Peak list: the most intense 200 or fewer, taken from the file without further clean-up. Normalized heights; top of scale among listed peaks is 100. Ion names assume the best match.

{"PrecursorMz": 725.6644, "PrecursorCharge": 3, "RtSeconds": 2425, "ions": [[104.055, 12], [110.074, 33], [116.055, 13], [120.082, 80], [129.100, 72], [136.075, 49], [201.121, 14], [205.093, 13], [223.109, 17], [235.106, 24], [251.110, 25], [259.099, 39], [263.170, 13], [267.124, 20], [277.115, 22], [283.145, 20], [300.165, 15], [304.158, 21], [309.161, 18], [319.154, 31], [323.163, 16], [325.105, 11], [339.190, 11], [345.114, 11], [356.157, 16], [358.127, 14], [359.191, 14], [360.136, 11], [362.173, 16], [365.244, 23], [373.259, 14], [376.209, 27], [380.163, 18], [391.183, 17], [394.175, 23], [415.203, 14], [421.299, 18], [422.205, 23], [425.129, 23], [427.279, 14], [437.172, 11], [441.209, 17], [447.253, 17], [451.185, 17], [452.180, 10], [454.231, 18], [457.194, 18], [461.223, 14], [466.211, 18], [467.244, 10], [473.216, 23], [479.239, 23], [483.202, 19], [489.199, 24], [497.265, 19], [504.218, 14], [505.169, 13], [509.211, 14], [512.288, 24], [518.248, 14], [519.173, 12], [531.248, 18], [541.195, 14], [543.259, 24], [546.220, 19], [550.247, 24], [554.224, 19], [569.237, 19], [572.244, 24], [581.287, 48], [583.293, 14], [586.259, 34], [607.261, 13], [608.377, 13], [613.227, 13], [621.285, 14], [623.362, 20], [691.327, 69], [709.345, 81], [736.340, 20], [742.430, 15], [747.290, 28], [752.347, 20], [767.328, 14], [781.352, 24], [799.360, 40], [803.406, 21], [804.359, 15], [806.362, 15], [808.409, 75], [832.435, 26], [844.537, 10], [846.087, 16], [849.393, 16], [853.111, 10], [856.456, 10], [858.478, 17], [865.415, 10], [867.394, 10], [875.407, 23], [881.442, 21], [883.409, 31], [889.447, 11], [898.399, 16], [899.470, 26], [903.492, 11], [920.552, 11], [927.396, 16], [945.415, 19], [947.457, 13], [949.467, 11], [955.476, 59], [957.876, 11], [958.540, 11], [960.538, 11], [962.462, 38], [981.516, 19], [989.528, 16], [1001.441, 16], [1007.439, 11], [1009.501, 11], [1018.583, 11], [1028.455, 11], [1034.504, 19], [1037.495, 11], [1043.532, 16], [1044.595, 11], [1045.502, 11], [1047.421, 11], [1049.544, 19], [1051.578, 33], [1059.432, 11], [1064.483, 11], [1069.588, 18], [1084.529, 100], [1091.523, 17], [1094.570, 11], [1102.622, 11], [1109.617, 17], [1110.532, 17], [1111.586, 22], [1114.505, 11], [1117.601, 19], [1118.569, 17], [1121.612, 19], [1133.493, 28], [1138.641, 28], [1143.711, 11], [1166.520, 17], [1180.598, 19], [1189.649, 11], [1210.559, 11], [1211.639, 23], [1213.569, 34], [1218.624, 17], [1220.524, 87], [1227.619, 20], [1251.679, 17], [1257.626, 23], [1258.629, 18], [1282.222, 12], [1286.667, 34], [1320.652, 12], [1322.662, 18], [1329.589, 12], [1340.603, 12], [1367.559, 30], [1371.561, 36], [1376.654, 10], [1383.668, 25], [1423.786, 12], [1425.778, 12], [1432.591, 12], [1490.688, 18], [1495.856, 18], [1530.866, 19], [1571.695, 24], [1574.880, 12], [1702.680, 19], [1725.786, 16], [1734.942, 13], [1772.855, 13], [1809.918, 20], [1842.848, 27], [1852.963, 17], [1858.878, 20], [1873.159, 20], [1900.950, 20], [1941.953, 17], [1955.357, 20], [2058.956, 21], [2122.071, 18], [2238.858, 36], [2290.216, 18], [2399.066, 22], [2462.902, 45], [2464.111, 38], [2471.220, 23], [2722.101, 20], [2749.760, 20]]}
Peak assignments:
581.287  y5
709.345  y6
808.409  y7
955.476  y8
1084.529  y9
1213.569  y10
1376.654  y11
1490.688  y12
945.415  y16^2+
586.259  b6
799.360  b8
962.462  b9
1220.524  b11
1367.559  b12
1725.786  b15
129.100  y1-H2O
691.327  y6-H2O
1571.695  y13-H2O
569.237  b6-NH3
781.352  b8-H2O
201.121  a2
104.055  immonium M
120.082  immonium F
136.075  immonium Y
Assignment: IDGDGQVNYEEFVQMMTAK
P(correct): 99%
Chemical formula: C93H143N23O33S2; Precursor mass error: +2.5 ppm; Organism: Homo sapiens; Residues the ladder does not order: I1-G3, D4-Q6, M16-K19

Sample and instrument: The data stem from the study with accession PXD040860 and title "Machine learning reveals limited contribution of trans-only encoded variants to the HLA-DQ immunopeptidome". Sample species: Homo sapiens. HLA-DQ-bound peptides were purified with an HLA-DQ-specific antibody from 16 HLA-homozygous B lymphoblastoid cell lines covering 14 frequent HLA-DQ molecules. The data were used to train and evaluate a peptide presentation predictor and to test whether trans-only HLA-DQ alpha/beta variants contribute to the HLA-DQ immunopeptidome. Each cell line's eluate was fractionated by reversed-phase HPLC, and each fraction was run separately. Recorded for this sample: run type: fraction series; strain: IHW09052; material: HLA-homozygous B lymphoblastoid cells; medium: RPMI with 15% fetal bovine serum and sodium pyruvate; extract: HLA-DQ-bound peptides (SPVL3 antibody affinity eluate); fraction: RP-HPLC fraction 26. Was there a digestion step? No, the peptides were measured without protease treatment. Instrument = TripleTOF 5600.